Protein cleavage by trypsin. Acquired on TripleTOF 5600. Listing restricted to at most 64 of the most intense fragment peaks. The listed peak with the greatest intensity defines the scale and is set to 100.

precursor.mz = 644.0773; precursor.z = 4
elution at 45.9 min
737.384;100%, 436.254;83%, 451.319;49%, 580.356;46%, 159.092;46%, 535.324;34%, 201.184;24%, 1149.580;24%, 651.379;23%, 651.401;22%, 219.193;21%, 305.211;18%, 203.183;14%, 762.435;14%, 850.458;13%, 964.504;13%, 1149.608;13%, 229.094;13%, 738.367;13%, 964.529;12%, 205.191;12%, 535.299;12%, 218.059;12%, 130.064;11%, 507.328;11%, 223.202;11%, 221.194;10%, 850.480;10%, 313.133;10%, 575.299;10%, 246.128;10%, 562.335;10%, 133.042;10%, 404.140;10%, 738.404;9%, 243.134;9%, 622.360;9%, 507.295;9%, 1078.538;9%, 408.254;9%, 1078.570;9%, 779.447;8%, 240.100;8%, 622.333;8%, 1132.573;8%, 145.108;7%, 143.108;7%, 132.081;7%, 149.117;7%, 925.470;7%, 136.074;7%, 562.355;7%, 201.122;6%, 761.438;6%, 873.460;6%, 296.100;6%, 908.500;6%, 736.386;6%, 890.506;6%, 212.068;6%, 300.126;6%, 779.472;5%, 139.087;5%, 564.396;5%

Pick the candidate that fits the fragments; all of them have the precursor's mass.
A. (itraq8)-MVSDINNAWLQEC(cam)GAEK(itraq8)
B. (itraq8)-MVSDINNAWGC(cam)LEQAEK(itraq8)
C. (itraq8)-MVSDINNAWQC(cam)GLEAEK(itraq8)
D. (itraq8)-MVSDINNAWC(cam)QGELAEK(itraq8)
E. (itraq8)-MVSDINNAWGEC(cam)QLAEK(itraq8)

Option B. The b and y ions that match come to 11 for A, 13 for B, 11 for C, 11 for D and 11 for E.

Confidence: very high
Assignments:
133.042	Imm-C(cam)
159.092	Imm-W
218.059	internal-GC(cam)
229.094	internal-NN
243.134	internal-LE
305.211	tag ion
404.140	internal-WGC(cam)
408.254	a1
436.254	b1
451.319	y1
507.328	a2
535.324	b2
562.355	y2-H2O
580.356	y2
622.360	b3
651.401	y3
737.384	b4
761.438	y4-H2O
762.435	y4-NH3
779.447	y4
850.458	b5
908.500	y5
964.504	b6
1078.538	b7
1132.573	b8-NH3
1149.580	b8